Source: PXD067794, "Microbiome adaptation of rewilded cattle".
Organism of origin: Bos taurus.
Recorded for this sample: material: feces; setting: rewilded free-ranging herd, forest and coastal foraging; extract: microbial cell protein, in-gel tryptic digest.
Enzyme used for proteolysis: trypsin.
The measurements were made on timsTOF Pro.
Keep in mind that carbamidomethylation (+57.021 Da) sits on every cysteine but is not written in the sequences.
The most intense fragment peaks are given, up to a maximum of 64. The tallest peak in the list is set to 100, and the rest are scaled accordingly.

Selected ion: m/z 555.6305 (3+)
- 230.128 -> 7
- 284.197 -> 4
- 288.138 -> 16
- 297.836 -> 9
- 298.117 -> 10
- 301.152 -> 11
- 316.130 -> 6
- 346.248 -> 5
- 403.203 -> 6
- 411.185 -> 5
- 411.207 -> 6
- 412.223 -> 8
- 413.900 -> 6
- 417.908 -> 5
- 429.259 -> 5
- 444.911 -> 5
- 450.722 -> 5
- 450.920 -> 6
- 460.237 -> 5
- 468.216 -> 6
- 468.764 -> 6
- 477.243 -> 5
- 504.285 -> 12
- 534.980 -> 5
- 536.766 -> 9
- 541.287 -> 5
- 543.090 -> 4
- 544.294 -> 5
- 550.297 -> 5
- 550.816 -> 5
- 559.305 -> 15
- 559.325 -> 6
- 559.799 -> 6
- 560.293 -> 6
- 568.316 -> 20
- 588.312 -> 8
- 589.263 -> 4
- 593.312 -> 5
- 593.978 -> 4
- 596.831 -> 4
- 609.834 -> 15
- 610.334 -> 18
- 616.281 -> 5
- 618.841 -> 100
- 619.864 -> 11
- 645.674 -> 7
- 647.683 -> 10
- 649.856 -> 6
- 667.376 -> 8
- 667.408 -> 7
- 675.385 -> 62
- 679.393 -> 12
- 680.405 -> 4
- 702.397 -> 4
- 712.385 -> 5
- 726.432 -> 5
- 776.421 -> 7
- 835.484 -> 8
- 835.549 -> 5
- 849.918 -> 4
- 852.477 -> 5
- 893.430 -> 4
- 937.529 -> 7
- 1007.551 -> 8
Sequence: EWITQATGVWFAKK (0.99)
Formula: C80H117N19O20 | Monoisotopic mass: 1663.8722 Da | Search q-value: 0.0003 | From protein: Carboxypeptidase A1 (CPA1, P00730) | Protein positions: 182-195 | Taxon: Bos taurus | Neutral mass: 1663.870 Da
Identified fragments: [(288.14, "a2"), (298.12, "b2-H2O"), (301.15, "int. TQA"), (316.13, "b2"), (346.25, "y3"), (411.21, "b3-H2O"), (468.76, "y8²⁺"), (504.29, "y9²⁺"), (559.31, "y10-H2O²⁺"), (559.80, "y10-NH3²⁺"), (568.32, "y10²⁺"), (609.83, "y11-H2O²⁺"), (610.33, "y11-NH3²⁺"), (618.84, "y11²⁺"), (675.39, "y12²⁺"), (679.39, "y5"), (835.48, "y7"), (1007.55, "y9")]